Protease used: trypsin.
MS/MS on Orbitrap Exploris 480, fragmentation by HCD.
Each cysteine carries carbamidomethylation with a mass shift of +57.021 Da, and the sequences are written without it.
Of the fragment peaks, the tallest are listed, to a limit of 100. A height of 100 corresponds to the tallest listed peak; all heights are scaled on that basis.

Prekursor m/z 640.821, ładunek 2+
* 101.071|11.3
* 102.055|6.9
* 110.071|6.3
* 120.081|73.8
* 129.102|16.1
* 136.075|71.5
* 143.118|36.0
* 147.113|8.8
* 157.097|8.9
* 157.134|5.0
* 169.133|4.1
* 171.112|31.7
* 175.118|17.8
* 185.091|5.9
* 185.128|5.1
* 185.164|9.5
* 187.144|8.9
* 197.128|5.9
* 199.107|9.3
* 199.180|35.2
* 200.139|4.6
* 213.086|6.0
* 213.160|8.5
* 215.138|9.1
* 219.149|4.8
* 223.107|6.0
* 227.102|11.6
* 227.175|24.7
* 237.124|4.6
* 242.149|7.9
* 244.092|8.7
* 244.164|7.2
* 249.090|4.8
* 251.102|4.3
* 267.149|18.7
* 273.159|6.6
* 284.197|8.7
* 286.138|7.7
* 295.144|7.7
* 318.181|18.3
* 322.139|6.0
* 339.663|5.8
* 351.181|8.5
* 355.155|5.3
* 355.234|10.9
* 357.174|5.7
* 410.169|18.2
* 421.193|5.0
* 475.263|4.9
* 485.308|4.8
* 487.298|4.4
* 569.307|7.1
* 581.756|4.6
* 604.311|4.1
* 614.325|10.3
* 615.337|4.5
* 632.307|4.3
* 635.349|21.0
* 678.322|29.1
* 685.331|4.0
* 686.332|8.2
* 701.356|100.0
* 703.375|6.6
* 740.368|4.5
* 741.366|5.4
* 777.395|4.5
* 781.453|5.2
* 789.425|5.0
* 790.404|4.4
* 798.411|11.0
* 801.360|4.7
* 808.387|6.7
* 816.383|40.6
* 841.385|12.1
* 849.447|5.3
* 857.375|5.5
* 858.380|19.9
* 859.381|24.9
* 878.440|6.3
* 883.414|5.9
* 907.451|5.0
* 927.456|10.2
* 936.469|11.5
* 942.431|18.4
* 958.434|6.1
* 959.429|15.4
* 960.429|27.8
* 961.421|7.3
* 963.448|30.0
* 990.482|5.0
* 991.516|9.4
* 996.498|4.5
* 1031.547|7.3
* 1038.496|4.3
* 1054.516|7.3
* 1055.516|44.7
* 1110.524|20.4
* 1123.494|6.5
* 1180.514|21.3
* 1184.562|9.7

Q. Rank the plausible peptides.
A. AVFFDPETQAR (secure, 99%)

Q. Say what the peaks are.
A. {"101.07": "immonium Q", "102.06": "immonium E", "120.08": "immonium F", "143.12": "a2", "171.11": "b2", "175.12": "y1", "318.18": "b3", "351.18": "y6 2+", "410.17": "int. FFD", "475.26": "y4", "632.31": "precursor-NH3 2+", "701.36": "y6", "816.38": "y7", "963.45": "y8", "1110.52": "y9"}

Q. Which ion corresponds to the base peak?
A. The peak at m/z 701.356 is y6: the last 6 residues (PETQAR), charge 1+.

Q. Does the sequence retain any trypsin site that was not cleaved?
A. The peptide contains none.